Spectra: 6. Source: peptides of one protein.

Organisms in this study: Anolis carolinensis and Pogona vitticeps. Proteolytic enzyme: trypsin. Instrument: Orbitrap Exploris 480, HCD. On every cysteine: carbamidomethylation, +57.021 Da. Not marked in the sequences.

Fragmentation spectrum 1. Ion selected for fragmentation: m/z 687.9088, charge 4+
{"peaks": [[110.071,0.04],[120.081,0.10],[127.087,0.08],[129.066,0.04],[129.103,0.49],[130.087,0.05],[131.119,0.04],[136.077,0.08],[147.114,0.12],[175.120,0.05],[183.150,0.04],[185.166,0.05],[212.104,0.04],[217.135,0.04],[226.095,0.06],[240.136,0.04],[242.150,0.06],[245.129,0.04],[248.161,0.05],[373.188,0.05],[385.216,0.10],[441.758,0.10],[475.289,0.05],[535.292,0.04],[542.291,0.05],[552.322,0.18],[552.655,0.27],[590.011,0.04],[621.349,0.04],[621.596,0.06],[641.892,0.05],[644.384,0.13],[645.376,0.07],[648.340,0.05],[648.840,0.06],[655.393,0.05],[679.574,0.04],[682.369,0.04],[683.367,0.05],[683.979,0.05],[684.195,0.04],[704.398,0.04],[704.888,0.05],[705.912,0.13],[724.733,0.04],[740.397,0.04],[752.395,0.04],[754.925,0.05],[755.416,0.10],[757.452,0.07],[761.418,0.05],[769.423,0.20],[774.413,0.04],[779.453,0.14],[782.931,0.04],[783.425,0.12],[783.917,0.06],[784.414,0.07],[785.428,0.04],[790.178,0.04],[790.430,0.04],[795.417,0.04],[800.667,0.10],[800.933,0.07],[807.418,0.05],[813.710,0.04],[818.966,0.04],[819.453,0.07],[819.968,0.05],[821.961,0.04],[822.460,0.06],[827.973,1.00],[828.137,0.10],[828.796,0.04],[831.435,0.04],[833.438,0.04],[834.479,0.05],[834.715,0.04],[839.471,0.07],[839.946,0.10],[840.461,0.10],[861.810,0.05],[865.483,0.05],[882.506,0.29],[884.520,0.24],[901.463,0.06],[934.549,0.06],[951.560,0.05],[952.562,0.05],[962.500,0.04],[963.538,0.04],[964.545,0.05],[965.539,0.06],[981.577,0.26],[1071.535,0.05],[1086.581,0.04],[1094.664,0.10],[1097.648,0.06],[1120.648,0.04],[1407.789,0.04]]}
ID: KVGEQINLVIPFQGKPRPIVTWTK
ID confidence: 0.99
Assigned peaks: {"147.114": "y1", "248.161": "y2", "535.292": "y4", "1097.648": "y9", "641.892": "y11^2", "705.912": "y12^2", "779.453": "y13^2", "827.973": "y14^2", "552.322": "y14^3", "884.520": "y15^2", "590.011": "y15^3", "542.291": "b5", "769.423": "b7", "385.216": "b7^2", "882.506": "b8", "441.758": "b8^2", "981.577": "b9", "1094.664": "b10", "834.479": "b22^3", "129.103": "y1-H2O", "130.087": "y1-NH3", "818.966": "y14-H2O^2", "819.453": "y14-NH3^2", "752.395": "b7-NH3", "865.483": "b8-NH3", "964.545": "b9-NH3", "217.135": "internal-PF-CO", "242.150": "internal-QI", "245.129": "internal-PF", "373.188": "internal-PFQ", "120.081": "imm F", "552.655": "y14^3 13C"}

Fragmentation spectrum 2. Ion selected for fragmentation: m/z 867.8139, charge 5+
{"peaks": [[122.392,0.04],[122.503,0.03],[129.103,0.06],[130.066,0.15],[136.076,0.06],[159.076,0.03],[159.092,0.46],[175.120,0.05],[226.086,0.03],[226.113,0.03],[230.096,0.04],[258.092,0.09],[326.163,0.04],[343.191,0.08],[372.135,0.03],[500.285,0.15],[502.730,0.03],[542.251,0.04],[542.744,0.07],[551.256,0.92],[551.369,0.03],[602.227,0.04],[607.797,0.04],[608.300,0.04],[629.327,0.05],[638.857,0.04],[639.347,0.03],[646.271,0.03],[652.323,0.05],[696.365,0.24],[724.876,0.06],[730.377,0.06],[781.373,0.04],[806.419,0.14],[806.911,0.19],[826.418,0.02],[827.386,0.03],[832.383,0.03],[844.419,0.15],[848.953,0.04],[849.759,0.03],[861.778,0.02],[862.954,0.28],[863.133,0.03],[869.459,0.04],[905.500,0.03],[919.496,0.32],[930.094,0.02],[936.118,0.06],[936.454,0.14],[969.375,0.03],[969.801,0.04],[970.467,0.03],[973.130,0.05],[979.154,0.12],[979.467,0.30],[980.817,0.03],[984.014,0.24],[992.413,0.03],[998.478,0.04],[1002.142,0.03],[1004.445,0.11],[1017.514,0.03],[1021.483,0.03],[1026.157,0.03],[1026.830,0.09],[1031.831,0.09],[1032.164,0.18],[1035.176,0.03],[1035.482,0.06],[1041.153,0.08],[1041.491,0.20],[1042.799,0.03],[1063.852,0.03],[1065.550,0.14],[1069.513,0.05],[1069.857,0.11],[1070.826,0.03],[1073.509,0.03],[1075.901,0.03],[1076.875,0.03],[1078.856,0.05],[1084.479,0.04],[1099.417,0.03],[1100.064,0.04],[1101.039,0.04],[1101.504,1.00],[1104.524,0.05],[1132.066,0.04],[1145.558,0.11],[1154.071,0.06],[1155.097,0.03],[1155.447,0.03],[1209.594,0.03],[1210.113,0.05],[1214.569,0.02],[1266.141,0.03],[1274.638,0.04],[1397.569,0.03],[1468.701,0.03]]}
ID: WRPPDRIGAGGIDGYLIEYCKEGSDEWIPCNTEPVER
ID confidence: 0.99
Assigned peaks: {"175.120": "y1", "500.285": "y4", "629.327": "y5", "730.377": "y6", "844.419": "y7", "1004.445": "y8", "502.730": "y8^2", "1101.504": "y9", "551.256": "y9^2", "607.797": "y10^2", "343.191": "b2", "652.323": "b5", "638.857": "b12^2", "696.365": "b13^2", "724.876": "b14^2", "806.419": "b15^2", "862.954": "b16^2", "919.496": "b17^2", "984.014": "b18^2", "1065.550": "b19^2", "1145.558": "b20^2", "1209.594": "b21^2", "849.759": "b22^3", "936.118": "b25^3", "1041.153": "b27^3", "1078.856": "b28^3", "826.418": "y7-H2O", "827.386": "y7-NH3", "1084.479": "y9-NH3", "542.251": "y9-H2O^2", "542.744": "y9-NH3^2", "326.163": "b2-NH3", "230.096": "internal-PC-CO", "258.092": "internal-PC", "372.135": "internal-PCN", "602.227": "internal-PCNTE", "136.076": "imm Y", "159.092": "imm W", "608.300": "y10^2 13C", "936.454": "b25^3 13C", "1041.491": "b27^3 13C"}

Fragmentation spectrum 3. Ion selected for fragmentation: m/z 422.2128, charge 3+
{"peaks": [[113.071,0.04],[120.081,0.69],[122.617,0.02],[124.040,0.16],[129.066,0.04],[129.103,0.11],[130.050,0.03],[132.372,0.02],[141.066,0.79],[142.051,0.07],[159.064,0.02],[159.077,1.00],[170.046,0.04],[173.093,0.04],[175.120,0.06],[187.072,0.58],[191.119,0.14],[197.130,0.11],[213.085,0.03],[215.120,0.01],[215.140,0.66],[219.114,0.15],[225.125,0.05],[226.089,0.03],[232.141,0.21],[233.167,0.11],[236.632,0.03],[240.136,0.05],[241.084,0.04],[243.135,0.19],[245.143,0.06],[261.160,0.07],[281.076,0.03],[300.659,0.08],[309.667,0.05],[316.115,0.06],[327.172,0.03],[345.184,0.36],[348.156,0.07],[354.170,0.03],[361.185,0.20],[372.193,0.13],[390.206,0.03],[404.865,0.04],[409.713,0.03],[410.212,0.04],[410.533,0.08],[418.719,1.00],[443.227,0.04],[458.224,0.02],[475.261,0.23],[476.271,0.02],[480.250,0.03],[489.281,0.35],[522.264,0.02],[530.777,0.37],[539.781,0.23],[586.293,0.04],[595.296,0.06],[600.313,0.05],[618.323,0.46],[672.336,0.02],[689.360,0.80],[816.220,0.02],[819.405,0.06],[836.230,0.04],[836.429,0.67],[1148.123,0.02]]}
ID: GEEIFAEKEGR
ID confidence: 0.99
Assigned peaks: {"175.120": "y1", "232.141": "y2", "361.185": "y3", "489.281": "y4", "245.143": "y4^2", "618.323": "y5", "309.667": "y5^2", "689.360": "y6", "345.184": "y6^2", "836.429": "y7", "418.719": "y7^2", "475.261": "y8^2", "539.781": "y9^2", "187.072": "b2", "316.115": "b3", "236.632": "y4-NH3^2", "600.313": "y5-H2O", "300.659": "y5-H2O^2", "672.336": "y6-NH3", "819.405": "y7-NH3", "409.713": "y7-H2O^2", "530.777": "y9-H2O^2", "595.296": "y10-H2O^2", "159.077": "a2", "191.119": "internal-FA-CO", "215.140": "internal-EI-CO", "219.114": "internal-FA", "225.125": "internal-EI-H2O", "233.167": "internal-IF-CO", "243.135": "internal-EI", "261.160": "internal-IF", "348.156": "internal-FAE", "372.193": "internal-EIF-H2O", "390.206": "internal-EIF", "458.224": "internal-AEKE", "120.081": "imm F"}

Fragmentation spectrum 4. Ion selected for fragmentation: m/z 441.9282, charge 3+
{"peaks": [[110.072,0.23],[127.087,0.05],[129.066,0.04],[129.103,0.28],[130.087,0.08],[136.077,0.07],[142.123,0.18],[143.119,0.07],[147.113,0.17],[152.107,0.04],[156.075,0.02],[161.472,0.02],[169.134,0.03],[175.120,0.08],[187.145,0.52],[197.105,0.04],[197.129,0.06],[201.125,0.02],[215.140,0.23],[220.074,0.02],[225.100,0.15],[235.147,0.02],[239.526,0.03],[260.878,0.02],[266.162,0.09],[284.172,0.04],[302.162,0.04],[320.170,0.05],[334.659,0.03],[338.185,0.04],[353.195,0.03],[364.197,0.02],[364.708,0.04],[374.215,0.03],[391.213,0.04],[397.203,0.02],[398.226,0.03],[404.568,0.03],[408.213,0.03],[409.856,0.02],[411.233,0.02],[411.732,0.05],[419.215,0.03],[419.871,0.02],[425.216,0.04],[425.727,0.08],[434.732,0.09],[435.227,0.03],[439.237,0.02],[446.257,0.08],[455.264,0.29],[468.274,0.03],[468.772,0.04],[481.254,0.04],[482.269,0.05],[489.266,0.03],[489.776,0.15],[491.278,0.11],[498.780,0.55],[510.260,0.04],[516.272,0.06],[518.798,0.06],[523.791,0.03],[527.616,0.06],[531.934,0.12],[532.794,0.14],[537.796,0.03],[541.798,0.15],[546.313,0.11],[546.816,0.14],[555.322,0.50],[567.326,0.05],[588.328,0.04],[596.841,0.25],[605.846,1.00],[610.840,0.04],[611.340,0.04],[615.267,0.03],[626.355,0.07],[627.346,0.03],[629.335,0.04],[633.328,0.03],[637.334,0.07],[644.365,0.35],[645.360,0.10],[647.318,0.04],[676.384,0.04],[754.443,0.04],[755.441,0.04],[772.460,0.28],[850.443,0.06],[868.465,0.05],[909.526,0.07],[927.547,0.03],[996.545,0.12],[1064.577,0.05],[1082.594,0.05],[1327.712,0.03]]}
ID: ITISHKGRFHK
ID confidence: 0.99
Assigned peaks: {"147.113": "y1", "284.172": "y2", "644.365": "y5", "772.460": "y6", "909.526": "y7", "455.264": "y7^2", "996.545": "y8", "498.780": "y8^2", "555.322": "y9^2", "605.846": "y10^2", "215.140": "b2", "129.103": "y1-H2O", "130.087": "y1-NH3", "266.162": "y2-H2O", "755.441": "y6-NH3", "489.776": "y8-H2O^2", "546.313": "y9-H2O^2", "596.841": "y10-H2O^2", "197.129": "b2-H2O", "187.145": "a2", "197.105": "internal-SH-CO", "201.125": "internal-IS", "225.100": "internal-SH", "320.170": "internal-ISH-H2O", "338.185": "internal-ISH", "353.195": "internal-SHK", "110.072": "imm H", "546.816": "y9-H2O^2 13C"}

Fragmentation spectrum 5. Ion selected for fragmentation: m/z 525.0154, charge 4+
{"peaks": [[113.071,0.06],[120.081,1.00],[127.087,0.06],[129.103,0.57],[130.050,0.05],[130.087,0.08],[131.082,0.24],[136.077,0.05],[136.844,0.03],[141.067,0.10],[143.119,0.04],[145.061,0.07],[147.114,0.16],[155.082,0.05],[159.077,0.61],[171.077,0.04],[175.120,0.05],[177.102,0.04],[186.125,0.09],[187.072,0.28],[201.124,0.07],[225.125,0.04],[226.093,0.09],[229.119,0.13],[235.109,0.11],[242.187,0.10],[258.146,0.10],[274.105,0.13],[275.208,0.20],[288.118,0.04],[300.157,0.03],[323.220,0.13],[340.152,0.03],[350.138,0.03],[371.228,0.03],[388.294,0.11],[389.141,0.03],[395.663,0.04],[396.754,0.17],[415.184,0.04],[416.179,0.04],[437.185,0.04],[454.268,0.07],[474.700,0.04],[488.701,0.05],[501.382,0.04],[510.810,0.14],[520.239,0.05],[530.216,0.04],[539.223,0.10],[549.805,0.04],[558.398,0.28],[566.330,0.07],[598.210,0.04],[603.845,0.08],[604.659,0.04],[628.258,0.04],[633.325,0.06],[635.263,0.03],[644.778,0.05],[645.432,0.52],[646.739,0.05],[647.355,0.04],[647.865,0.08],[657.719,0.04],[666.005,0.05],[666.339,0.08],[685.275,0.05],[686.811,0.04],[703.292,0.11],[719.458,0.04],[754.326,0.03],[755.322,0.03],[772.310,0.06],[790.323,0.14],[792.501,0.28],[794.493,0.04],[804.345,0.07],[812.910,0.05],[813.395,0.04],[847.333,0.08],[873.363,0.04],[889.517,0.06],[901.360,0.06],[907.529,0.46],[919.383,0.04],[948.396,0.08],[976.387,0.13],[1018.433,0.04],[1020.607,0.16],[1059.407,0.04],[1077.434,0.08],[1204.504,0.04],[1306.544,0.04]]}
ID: TGEGKDDTSGELDFSGLLKK
ID confidence: 0.99
Assigned peaks: {"147.114": "y1", "275.208": "y2", "388.294": "y3", "501.382": "y4", "558.398": "y5", "645.432": "y6", "323.220": "y6^2", "792.501": "y7", "396.754": "y7^2", "907.529": "y8", "454.268": "y8^2", "1020.607": "y9", "510.810": "y9^2", "603.845": "y11^2", "647.355": "y12^2", "812.910": "y15^2", "666.005": "y19^3", "159.077": "b2", "288.118": "b3", "703.292": "b7", "804.345": "b8", "948.396": "b10", "474.700": "b10^2", "1077.434": "b11", "539.223": "b11^2", "129.103": "y1-H2O", "130.087": "y1-NH3", "889.517": "y8-H2O", "566.330": "y10-H2O^2", "141.067": "b2-H2O", "685.275": "b7-H2O", "873.363": "b9-H2O", "437.185": "b9-H2O^2", "530.216": "b11-H2O^2", "790.323": "b16-NH3^2", "131.082": "a2", "145.061": "internal-SG", "186.125": "internal-GK", "187.072": "internal-GE", "201.124": "internal-LD-CO", "229.119": "internal-LD", "235.109": "internal-FS", "242.187": "internal-LK", "258.146": "internal-SGL", "274.105": "internal-SGE", "300.157": "internal-GEL", "350.138": "internal-DFS", "371.228": "internal-SGLL", "415.184": "internal-GELD", "416.179": "internal-GKDD", "120.081": "imm F", "666.339": "y19^3 13C"}

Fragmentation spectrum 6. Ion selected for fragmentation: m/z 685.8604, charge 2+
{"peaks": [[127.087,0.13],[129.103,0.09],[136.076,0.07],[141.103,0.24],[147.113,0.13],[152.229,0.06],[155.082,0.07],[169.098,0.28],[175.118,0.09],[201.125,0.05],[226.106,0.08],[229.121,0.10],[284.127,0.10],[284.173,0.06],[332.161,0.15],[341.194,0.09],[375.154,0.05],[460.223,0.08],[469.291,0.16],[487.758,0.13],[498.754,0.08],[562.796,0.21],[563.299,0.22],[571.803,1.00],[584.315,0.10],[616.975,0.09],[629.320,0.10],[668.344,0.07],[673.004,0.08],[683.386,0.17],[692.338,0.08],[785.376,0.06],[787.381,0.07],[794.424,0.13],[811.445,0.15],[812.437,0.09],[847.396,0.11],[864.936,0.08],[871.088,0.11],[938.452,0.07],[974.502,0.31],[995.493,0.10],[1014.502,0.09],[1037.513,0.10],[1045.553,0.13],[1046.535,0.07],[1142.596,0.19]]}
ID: LDPAYQVDKGHK
ID confidence: 0.99
Assigned peaks: {"147.113": "y1", "284.173": "y2", "341.194": "y3", "469.291": "y4", "584.315": "y5", "683.386": "y6", "811.445": "y7", "974.502": "y8", "487.758": "y8^2", "1045.553": "y9", "1142.596": "y10", "571.803": "y10^2", "629.320": "y11^2", "229.121": "b2", "129.103": "y1-H2O", "794.424": "y7-NH3", "562.796": "y10-H2O^2", "563.299": "y10-NH3^2", "201.125": "a2", "141.103": "internal-PA-CO", "169.098": "internal-PA", "284.127": "internal-DPA", "332.161": "internal-PAY", "460.223": "internal-PAYQ", "136.076": "imm Y"}

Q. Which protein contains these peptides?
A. Myosin-binding protein C, fast-type isoform X1 (MYBPC2, A0A6J0UT60, Pogona vitticeps).

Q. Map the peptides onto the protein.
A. TGEGKDDTSGELDFSGLLKK (170-189), LDPAYQVDKGHK (265-276), ITISHKGRFHK (485-495), GEEIFAEKEGR (583-593), WRPPDRIGAGGIDGYLIEYCKEGSDEWIPCNTEPVER (759-795), KVGEQINLVIPFQGKPRPIVTWTK (855-878).

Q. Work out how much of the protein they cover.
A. They cover 10% of the protein, 115 of its 1143 residues.